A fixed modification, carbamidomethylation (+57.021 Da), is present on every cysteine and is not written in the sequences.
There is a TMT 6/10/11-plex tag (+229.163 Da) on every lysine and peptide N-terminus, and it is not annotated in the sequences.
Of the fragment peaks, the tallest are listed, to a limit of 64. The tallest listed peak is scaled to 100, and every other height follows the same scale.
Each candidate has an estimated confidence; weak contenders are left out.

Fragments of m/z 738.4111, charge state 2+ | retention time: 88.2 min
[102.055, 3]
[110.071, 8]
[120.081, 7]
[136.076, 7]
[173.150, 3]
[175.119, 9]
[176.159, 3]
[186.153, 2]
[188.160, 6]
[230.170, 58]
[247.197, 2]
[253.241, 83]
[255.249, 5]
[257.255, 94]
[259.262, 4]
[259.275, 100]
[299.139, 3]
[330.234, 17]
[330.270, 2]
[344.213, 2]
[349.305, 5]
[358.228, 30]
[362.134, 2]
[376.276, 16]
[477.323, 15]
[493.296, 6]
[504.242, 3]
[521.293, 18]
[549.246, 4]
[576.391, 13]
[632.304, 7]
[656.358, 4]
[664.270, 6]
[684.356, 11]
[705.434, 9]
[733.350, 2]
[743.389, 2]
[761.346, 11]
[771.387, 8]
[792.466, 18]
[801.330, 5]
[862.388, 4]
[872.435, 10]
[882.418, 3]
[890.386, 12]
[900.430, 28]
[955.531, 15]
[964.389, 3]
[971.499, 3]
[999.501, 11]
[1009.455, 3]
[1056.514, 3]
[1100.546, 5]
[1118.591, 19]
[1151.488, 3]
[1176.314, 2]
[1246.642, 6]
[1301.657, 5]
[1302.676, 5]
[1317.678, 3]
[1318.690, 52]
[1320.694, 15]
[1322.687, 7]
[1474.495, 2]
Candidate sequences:
- QYYSEVTK (0.99)
Precursor mass error: +0.2 ppm
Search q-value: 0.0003
From protein: Link domain-containing protein (MGAL_10B058414, A0A8B6BRW7)
Organism: Mytilus galloprovincialis
Observed mass: 1474.808 Da
Labelled peaks:
y1 376.276
y2 477.323
y3 576.391
y4 705.434
y5 792.466
y6 955.531
y7 1118.591
b1 358.228
b2 521.293
b3 684.356
b4 771.387
b5 900.430
b6 999.501
b7 1100.546
y4-H2O++ 344.213
b5-H2O 882.418
a1 330.234
a2 493.296
a3 656.358
a4 743.389
a5 872.435
a6 971.499
imm(E) 102.055
imm(Y) 136.076
tag ion 230.170

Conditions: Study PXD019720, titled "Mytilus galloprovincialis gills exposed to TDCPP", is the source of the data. Sample origin: Mytilus galloprovincialis. Conditions of this sample: run type: fraction series; material: gills; mixed conditions: control, solvent control (acetone) and TDCPP 10 µg/L at 7 and 28 days; extract: high pH reversed-phase peptide fraction; fraction: fraction 4. Peptides were generated by digestion with trypsin. Instrument | LTQ Orbitrap Elite.